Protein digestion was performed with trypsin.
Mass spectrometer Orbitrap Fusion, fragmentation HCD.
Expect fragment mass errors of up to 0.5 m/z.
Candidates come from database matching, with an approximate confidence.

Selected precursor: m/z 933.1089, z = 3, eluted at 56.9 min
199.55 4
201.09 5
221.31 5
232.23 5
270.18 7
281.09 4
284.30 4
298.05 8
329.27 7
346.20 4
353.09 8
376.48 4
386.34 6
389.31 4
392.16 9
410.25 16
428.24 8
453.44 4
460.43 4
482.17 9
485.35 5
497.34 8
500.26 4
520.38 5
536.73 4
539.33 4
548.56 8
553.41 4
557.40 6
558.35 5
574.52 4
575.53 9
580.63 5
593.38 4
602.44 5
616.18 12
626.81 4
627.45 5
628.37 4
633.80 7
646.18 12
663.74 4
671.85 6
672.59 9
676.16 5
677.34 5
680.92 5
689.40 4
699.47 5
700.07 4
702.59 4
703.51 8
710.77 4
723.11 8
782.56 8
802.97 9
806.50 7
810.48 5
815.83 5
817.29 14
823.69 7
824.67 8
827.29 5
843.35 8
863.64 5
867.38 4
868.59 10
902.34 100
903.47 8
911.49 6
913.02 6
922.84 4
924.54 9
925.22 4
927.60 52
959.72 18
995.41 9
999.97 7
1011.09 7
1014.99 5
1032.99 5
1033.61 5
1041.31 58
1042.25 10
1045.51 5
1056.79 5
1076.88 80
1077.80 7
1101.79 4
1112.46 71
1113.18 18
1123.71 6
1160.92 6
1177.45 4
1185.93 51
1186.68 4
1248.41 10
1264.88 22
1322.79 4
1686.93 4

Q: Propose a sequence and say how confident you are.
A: GPDGTFAAYDPC[Carbamidomethyl]ANEHRDHILALTR - almost certain, 99%

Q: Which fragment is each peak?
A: 270.18 b3; 389.31 y3; 410.25 b5-H2O; 428.24 b5; 460.43 y4; 616.18 y10++; 626.81 b12++; 646.18 b7; 806.50 y7-NH3; 823.69 y7; 902.34 y15++; 959.72 y16++; 995.41 b10; 1041.31 y17++; 1076.88 y18++; 1112.46 y19++; 1113.18 b20++; 1185.93 y20++; 1264.88 y22++

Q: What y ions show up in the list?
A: y3, y4, y7, y10, y15, y16, y17, y18, y19, y20 and y22.